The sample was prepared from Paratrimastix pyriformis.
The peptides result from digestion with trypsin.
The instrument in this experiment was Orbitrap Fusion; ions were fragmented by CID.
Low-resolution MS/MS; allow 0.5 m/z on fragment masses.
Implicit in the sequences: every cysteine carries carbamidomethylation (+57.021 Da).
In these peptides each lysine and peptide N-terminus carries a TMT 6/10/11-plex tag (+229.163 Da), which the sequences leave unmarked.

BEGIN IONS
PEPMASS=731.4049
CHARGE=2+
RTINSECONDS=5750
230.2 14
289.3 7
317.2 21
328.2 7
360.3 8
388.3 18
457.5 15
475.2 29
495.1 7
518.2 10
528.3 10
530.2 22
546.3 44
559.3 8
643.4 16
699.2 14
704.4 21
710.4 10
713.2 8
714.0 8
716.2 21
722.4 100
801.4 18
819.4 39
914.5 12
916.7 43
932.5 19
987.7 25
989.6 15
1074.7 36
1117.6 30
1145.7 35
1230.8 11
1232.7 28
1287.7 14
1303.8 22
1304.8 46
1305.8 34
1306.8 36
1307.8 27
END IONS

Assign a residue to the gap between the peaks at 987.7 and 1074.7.
A difference of 87.0 is observed; it matches serine (S), residue mass 87.0.

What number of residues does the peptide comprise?
A total of 12 residues.

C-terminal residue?
Arginine [R].

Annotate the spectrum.
ion	m/z
a1+	289.3
b1+	317.2
y3-NH3+	328.2
a2+	360.3
b2+	388.3
b3+	475.2
b4-H2O+	528.3
y5+	530.2
b4+	546.3
y6+	643.4
a5+	704.4
p-H2O++	722.4
b6-H2O+	801.4
b6+	819.4
b7-H2O+	914.5
y8+	916.7
b7+	932.5
y9+	987.7
b8+	989.6
y10+	1074.7
b9+	1117.6
y11+	1145.7
b10+	1230.8
b11+	1287.7

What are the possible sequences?
SASAWSLGQIGR
Certainty: 99%
Not ruled out: none found

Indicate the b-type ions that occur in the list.
b1, b2, b3, b4, b6, b7, b8, b9, b10 and b11.

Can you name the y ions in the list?
y5, y6, y8, y9, y10 and y11.

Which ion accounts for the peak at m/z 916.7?
You are looking at y8+ at m/z 916.7, which corresponds to the last 8 residues (WSLGQIGR), charge 1+.